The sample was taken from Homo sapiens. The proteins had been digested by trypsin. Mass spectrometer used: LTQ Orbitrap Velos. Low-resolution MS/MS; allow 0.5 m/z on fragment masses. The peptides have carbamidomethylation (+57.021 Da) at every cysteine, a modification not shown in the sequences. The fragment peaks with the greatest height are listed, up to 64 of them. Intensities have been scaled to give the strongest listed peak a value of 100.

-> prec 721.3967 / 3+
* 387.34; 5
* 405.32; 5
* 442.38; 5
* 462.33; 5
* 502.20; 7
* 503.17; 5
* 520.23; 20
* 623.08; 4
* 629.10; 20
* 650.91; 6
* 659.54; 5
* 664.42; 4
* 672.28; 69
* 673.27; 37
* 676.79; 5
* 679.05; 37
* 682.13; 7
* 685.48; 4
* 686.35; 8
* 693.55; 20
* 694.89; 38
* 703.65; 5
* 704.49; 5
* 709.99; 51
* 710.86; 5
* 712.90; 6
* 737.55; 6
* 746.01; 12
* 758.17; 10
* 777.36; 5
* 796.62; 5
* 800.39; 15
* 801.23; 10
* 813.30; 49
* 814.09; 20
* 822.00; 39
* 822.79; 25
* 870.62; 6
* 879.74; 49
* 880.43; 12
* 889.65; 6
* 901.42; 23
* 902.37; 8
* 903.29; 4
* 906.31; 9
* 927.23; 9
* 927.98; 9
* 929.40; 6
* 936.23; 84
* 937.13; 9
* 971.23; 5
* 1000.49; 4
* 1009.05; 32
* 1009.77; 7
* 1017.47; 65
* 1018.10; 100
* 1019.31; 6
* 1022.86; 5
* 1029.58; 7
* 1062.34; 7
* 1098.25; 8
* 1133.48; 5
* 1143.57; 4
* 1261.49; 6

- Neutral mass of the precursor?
  Computed: 2161.168 Da. Method: (m/z − 1.00728) × 3.

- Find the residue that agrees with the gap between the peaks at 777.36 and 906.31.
  A difference of 128.95 is observed; it matches glutamate (E), residue mass 129.04.

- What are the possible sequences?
  EKYIDQELNKTKPIWTR
Est. probability: 98%

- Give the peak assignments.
  672.28: y5, 1017.47: y16²⁺, 673.27: y5 M+1, 901.42: y7, 629.10: y10²⁺, 693.55: y11²⁺, 800.39: y6, 746.01: b12²⁺, 801.23: y6 M+1, 906.31: b7, 902.37: y7 M+1, 1029.58: y8, 1261.49: b10, 1133.48: b9, 462.33: y3, 777.36: b6, 1143.57: y9

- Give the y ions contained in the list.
  y3, y5, y6, y7, y8, y9, y10, y11 and y16.

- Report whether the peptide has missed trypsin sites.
  Count: 2. Location: after K2 and K10.

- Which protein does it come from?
  Putative heat shock protein HSP 90-alpha A5 (HSP90AA5P, Q58FG0), residues 107 to 123.

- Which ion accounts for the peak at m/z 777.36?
  The signal at m/z 777.36 is annotated b6: the first 6 residues (EKYIDQ), charge 1+.